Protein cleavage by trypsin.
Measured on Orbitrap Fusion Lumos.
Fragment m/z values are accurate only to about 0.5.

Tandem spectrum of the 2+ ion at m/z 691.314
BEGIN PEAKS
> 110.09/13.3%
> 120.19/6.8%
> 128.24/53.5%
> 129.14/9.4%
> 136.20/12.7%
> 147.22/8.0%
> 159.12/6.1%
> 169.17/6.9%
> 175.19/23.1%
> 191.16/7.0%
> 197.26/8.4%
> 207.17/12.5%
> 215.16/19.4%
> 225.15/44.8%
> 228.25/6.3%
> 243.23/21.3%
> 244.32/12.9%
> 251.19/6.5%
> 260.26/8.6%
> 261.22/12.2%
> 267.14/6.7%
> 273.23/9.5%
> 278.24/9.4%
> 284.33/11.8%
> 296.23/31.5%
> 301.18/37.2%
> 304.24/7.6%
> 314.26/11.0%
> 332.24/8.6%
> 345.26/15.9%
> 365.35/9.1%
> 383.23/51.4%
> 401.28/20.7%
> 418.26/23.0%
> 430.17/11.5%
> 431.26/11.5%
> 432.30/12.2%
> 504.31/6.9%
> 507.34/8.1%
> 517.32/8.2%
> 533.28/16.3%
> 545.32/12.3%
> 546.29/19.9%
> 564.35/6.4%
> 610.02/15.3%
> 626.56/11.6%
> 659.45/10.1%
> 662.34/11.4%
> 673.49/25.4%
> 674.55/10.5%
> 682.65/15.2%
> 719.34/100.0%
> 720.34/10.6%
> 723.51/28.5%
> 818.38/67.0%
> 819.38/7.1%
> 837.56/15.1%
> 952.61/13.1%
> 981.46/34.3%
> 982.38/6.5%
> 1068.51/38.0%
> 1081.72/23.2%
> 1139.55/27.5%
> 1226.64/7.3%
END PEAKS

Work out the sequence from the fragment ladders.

The neutral mass is 1380.613 Da for the 2+ precursor at m/z 691.314.

y ladder as read from the C-terminus, with water plus a proton (19.018) as the base:
y1 175.19: +156.17 = R
y2 304.24: +129.05 = E
y3 418.26: +114.02 = N
y4 533.28: +115.02 = D
y5 662.34: +129.06 = E
y6 719.34: +57.00 = G
y7 818.38: +99.04 = V
y8 981.46: +163.08 = Y
y9 1068.51: +87.05 = S
y10 1139.55: +71.04 = A
y11 1226.64: +87.09 = S
What is left from the last y ion to MH+: 154.98 = a gap (residues unknown)

b ladder, starting at 1.007 for a proton, read from the N-terminus:
b2 243.23: +242.22 = a gap (could be E + L/I, or K/Q + N, in either order)
b3 314.26: +71.03 = A
b4 401.28: +87.02 = S
b5 564.35: +163.07 = Y

That gives <154.98>SASYVGEDNER; these steps do not settle the rest.

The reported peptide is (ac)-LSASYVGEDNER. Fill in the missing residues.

- (ac)-L: calculated 155.095, observed 154.98
The whole peptide comes to 1380.616 Da, against 1380.613 measured.

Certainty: probable
Identified fragments:
128.24  a1
136.20  immonium Y
175.19  y1
215.16  a2
225.15  b2-H2O
243.23  b2
296.23  b3-H2O
304.24  y2
314.26  b3
383.23  b4-H2O
401.28  b4
418.26  y3
533.28  y4
546.29  b5-H2O
564.35  b5
662.34  y5
682.65  precursor-H2O++
719.34  y6
818.38  y7
819.38  y7 13C
981.46  y8
982.38  y8 13C
1068.51  y9
1139.55  y10
1226.64  y11